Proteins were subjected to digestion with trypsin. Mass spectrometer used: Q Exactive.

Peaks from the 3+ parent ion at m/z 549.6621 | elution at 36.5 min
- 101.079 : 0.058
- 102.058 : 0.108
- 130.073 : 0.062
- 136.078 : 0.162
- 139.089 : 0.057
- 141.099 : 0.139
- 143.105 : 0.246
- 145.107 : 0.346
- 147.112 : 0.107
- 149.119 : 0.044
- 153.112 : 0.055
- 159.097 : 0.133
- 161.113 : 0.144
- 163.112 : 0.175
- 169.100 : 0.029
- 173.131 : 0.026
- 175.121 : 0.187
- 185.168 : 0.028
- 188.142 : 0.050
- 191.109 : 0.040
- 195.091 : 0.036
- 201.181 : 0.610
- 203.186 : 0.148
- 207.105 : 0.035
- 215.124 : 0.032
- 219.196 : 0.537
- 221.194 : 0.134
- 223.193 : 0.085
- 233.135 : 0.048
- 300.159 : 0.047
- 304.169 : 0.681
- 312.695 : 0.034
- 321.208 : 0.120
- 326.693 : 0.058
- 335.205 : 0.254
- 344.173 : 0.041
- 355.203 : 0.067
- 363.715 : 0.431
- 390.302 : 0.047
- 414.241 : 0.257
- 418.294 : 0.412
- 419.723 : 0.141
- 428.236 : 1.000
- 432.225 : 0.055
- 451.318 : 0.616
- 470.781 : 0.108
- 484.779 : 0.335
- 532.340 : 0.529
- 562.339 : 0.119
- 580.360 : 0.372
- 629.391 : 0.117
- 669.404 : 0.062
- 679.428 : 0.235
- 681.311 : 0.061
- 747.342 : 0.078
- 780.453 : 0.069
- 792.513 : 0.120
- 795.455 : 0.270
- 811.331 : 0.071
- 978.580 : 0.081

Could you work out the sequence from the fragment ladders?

The precursor's neutral mass is 1645.964 Da, given m/z 549.6621 and charge 3+.

In the y series, reading runs from the C-terminus and begins at water plus a proton (19.018):
y1 451.318: +432.300 = K(+304.21)
y2 580.360: +129.042 = E
y3 679.428: +99.068 = V
y4 792.513: +113.085 = L/I
y 978.580: +186.067 = a gap that could be W, or A + D, or E + G
Final y -> MH+: 668.39 = a gap of unknown composition

b series, reading in from the N-terminus, initial value a proton (1.007):
b1 418.294: +417.287 = L/I with the terminal +304.21
b2 532.340: +114.046 = N
b3 669.404: +137.064 = H

The steps fix [iTRAQ8plex]-LNH<gap 186.067>LVEK[iTRAQ8plex], where a mass stands for residues that they leave open. I and L are not distinguished.

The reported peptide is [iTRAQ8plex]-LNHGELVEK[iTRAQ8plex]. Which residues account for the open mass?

186.067 = GE (calculated 186.064)
The whole peptide comes to 1645.961 Da, against 1645.964 measured.

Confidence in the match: 99%
Peak identities:
326.693  b3-NH3^2
335.205  b3^2
355.203  b4-NH3^2
363.715  b4^2
390.302  a1
418.294  b1
419.723  b5-NH3^2
428.236  b5^2
451.318  y1
484.779  b6^2
532.340  b2
580.360  y2
669.404  b3
679.428  y3
792.513  y4
978.580  y6